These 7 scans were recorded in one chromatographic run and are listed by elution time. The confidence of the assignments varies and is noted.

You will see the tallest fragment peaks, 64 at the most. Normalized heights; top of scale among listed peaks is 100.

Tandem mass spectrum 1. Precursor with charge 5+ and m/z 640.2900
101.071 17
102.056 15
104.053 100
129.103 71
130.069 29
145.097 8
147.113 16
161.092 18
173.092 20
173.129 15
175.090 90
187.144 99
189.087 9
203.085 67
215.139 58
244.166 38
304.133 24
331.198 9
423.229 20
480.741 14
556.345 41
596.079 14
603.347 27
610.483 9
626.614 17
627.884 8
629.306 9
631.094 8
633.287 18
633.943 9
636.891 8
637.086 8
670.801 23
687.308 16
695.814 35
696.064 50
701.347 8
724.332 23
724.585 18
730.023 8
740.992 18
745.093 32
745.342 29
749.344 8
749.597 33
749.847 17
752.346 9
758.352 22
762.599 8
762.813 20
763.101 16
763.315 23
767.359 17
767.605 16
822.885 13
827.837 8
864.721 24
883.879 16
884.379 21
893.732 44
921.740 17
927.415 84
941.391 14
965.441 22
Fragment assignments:
147.11,y1
244.17,y2
331.20,y3
603.35,y6
423.23,y8(2+)
480.74,y9(2+)
762.81,y14(2+)
883.88,y16(2+)
941.39,y17(2+)
965.44,y27(3+)
203.09,b2
304.13,b3
129.10,y1-18
175.09,a2
636.89,precursor-17(5+)
101.07,imm Q
102.06,imm E
104.05,imm M
637.09,precursor-17(5+) M+1
763.32,y14(2+) M+1
884.38,y16(2+) M+1
Shortlist:
- MATLTSGGEKPN[Deamidated]KDLESC[Carbamidomethyl]SDDDNQGSKSPK | fairly confident, 85%
- MATLTSGGEKPNKDLESC[Carbamidomethyl]SDDDNQGSKSPK with an M+1 precursor | doubtful, 5%
Deamidation and a 13C precursor both add about 1 Da.
Molecular formula: C127H209N37O55S2
Protein: G patch domain-containing protein 4 (GPATCH4, Q5T3I0)
Residues the ladder does not order: M1-A2, L4-K13, L15-E16, S17-D21, N23-Q24, G25-K27

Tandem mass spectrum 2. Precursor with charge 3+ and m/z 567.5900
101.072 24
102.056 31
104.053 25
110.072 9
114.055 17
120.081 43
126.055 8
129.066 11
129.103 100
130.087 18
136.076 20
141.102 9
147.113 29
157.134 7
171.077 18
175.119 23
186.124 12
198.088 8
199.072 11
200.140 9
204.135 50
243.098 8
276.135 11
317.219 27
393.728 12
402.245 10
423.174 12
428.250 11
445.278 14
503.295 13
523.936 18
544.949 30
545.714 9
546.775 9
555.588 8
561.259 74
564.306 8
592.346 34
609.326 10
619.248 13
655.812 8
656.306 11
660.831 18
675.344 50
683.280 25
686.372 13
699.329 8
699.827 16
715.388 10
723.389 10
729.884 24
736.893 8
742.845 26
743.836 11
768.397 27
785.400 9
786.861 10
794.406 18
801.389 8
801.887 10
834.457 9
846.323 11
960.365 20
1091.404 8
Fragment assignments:
147.11,y1
204.14,y2
317.22,y3
445.28,y4
592.35,y5
723.39,y6
655.81,y11(2+)
699.33,y12(2+)
742.85,y13(2+)
129.10,y1-18
130.09,y1-17
186.12,y2-18
428.25,y4-17
199.07,b2-18
846.32,b8-18
960.37,b9-18
1091.40,b10-18
102.06,a1
101.07,imm Q
104.05,imm M
120.08,imm F
Shortlist:
- Q[Deamidated]SSSSRDDNMFQIGK | tentative, 55%
- QSSSSRDDN[Deamidated]MFQIGK | doubtful, 25%
- QSSSSRDDNMFQIGK with an M+1 precursor | doubtful, 15%
Protein: Activated RNA polymerase II transcriptional coactivator p15 (SUB1, P53999)

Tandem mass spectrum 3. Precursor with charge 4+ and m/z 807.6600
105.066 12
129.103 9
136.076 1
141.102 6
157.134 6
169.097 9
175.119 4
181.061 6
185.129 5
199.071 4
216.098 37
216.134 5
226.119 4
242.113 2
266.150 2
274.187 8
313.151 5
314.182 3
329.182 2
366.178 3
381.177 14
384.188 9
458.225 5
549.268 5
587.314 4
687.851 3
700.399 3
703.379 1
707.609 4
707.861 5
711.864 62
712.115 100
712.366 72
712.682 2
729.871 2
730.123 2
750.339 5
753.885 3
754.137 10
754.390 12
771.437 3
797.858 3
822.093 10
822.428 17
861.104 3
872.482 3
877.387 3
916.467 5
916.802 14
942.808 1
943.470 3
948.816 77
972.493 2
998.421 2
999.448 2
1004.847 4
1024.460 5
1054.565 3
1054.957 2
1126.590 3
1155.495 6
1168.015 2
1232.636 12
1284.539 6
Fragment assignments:
175.12,y1
274.19,y2
587.31,y5
700.40,y6
771.44,y7
872.48,y8
1054.57,y20(2+)
703.38,y20(3+)
1126.59,y22(2+)
1232.64,y24(2+)
822.09,y24(3+)
916.47,y27(3+)
948.82,y28(3+)
972.49,y29(3+)
1004.85,y30(3+)
753.89,y30(4+)
216.10,b2
313.15,b3
384.19,b4
199.07,b2-17
366.18,b4-18
242.11,internal GSP
266.15,internal PAP
381.18,internal PPAD
549.27,internal PAPPAD
754.14,y30(4+) M+1
754.39,y30(4+) M+2
822.43,y24(3+) M+1
916.80,y27(3+) M+1
Shortlist:
- SQPAPPADPDGSPGGAARPIKMEQTALSPEVR | fairly confident, 90%
Molecular formula: C137H223N41O47S
Protein: Protein lyl-1 (LYL1, P12980)
Residues the ladder does not order: S1-Q2, P6-D8, P9-D10, G11-S12, P13-Q24, S28-E30

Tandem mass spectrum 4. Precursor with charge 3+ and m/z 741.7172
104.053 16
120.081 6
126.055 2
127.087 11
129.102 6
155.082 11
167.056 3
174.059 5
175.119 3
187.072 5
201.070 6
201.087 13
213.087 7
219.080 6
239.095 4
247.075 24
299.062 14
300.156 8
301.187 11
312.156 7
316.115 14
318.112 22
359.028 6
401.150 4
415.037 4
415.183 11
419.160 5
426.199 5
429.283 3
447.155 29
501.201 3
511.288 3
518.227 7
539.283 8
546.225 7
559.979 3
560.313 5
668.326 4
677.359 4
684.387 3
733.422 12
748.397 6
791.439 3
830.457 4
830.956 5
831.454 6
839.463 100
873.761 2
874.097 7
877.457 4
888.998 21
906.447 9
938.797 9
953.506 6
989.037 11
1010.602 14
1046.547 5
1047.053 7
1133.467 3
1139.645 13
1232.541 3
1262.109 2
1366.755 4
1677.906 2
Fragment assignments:
301.19,y3
429.28,y4
1010.60,y10
1139.65,y11
733.42,y14(2+)
1677.91,y16
839.46,y16(2+)
889.00,y17(2+)
989.04,y19(2+)
1046.55,y20(2+)
247.08,b2
318.11,b3
447.16,b4
546.23,b5
129.10,y1-18
830.46,y16-18(2+)
830.96,y16-17(2+)
219.08,a2
419.16,a4
518.23,a5
127.09,internal GP-28
155.08,internal GP
187.07,internal DA
201.09,internal AE
213.09,internal PD
300.16,internal AEV
312.16,internal VPD
316.12,internal DAE
415.18,internal DAEV
426.20,internal PDVN
539.28,internal PDVNI
668.33,internal PDVNIE
104.05,imm M
831.45,y16-17(2+) M+1
1047.05,y20(2+) M+1
Shortlist:
- MDAEVPDVNIEGPDAKLKGPK | confident, 99%
Molecular formula: C96H159N25O33S
Protein: Neuroblast differentiation-associated protein AHNAK (AHNAK, Q09666)
Residues the ladder does not order: P6-D7, V8-I10, G12-L17, G19-K21

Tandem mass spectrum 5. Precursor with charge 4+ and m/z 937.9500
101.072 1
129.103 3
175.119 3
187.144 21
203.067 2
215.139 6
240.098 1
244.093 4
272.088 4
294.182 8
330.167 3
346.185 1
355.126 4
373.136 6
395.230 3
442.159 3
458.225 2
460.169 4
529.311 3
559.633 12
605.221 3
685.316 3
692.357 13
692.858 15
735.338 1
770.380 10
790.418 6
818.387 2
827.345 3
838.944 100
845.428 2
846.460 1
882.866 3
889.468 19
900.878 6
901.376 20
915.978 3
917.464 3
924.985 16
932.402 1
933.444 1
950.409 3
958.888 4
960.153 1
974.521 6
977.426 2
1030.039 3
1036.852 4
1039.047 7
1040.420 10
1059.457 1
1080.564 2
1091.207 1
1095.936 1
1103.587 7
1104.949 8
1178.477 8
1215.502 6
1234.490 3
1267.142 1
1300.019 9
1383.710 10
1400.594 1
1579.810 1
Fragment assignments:
175.12,y1
529.31,y4
818.39,y6
1383.71,y11
692.36,y11(2+)
790.42,y13(2+)
838.94,y14(2+)
559.63,y14(3+)
889.47,y15(2+)
924.99,y16(2+)
974.52,y17(2+)
1039.05,y18(2+)
1267.14,y23(2+)
203.07,b2
1215.50,b11
900.88,b17(2+)
950.41,b18(2+)
915.98,y16-18(2+)
1030.04,y18-18(2+)
272.09,b3-18
373.14,b4-18
460.17,b5-18
827.35,b16-18(2+)
933.44,precursor-17(4+)
294.18,internal PPV
395.23,internal TPPV
101.07,imm Q
692.86,y11(2+) M+1
901.38,b17(2+) M+1
Shortlist:
- DSSTSYTETKDPSSGQEVATPPVPQLQVC[Carbamidomethyl]EPKER with an M+1 precursor | fairly confident, 90%
Molecular formula: C157H251N43O61S
Protein: Apoptotic chromatin condensation inducer in the nucleus (ACIN1, Q9UKV3)
Residues the ladder does not order: D1-S2, S3-D11, P12-Q16, P22-V23, P24-V28, C29-E30, P31-E33

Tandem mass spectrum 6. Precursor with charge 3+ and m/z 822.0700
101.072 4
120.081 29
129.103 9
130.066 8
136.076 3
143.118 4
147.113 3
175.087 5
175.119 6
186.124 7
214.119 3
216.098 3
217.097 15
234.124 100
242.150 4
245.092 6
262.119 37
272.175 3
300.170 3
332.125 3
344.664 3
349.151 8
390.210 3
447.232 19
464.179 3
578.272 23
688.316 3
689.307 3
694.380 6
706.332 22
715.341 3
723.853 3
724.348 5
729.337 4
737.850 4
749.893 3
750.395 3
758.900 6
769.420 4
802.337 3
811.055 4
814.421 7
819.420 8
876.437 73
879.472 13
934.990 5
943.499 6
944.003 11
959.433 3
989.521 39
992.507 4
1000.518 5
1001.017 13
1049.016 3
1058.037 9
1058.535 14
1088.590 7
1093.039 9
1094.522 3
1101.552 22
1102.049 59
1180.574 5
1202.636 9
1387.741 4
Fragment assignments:
175.12,y1
390.21,y3
447.23,y4
578.27,y5
706.33,y6
819.42,y7
876.44,y8
989.52,y9
1088.59,y10
1202.64,y11
1387.74,y13
694.38,y13(2+)
758.90,y14(2+)
879.47,y16(2+)
943.50,y17(2+)
1000.52,y18(2+)
1058.04,y19(2+)
1101.55,y20(2+)
262.12,b2
349.15,b3
464.18,b4
688.32,b12(2+)
737.85,b13(2+)
689.31,y6-17
344.66,y6-18(2+)
749.89,y14-18(2+)
814.42,y15-17(2+)
934.99,y17-17(2+)
1093.04,y20-17(2+)
245.09,b2-17
332.13,b3-17
802.34,b7-17
729.34,b13-17(2+)
234.12,a2
186.12,internal GK
214.12,internal NV
216.10,internal TN
242.15,internal QL
101.07,imm Q
120.08,imm F
750.40,y14-18(2+) M+1
944.00,y17(2+) M+1
1001.02,y18(2+) M+1
1058.54,y19(2+) M+1
1102.05,y20(2+) M+1
Shortlist:
- NFSDNQLQEGKNVIGLQMGTNR with an M+1 precursor | tentative, 60%
- NFSDN[Deamidated]QLQEGKNVIGLQMGTNR | doubtful, 25%
- NFSDNQ[Deamidated]LQEGKNVIGLQMGTNR | doubtful, 5%
Protein: Transgelin-2 (TAGLN2, P37802)

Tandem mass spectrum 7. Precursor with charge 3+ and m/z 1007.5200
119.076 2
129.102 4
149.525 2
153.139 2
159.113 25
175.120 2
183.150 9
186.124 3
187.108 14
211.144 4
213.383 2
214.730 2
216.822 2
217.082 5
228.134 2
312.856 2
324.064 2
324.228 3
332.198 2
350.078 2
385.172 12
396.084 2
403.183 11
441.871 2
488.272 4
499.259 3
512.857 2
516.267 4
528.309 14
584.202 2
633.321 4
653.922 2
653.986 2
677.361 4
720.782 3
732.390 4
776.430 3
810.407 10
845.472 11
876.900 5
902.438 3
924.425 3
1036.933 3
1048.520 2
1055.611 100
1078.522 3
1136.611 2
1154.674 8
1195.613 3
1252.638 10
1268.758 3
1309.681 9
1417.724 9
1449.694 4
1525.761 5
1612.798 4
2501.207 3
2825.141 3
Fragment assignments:
633.32,y6
732.39,y7
845.47,y8
1055.61,y10
528.31,y10(2+)
1154.67,y11
1252.64,y24(2+)
187.11,b2
403.18,b4
516.27,b5
876.90,b17(2+)
129.10,y1-18
385.17,b4-18
159.11,a2
488.27,a5
183.15,internal PI-28
186.12,internal GK
211.14,internal PI
217.08,internal SE
228.13,internal IN
324.23,internal PII
Shortlist:
- SVSEINSDDELSGKGYALVPIIVNSSTPK with an M+1 precursor | leaning, 75%
- SVSEIN[Deamidated]SDDELSGKGYALVPIIVNSSTPK | doubtful, 15%
Deamidation and a 13C precursor both add about 1 Da.
Protein: TATA element modulatory factor (TMF1, P82094)

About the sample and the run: Sampled organism(s): Homo sapiens. Sample details: strain: K562; material: cytoplasmic fraction; extract: total protein; method: nanoLC-MS/MS Q Exactive Plus, data-dependent. The enzyme used for digestion was trypsin. The peptide ions were fragmented by HCD.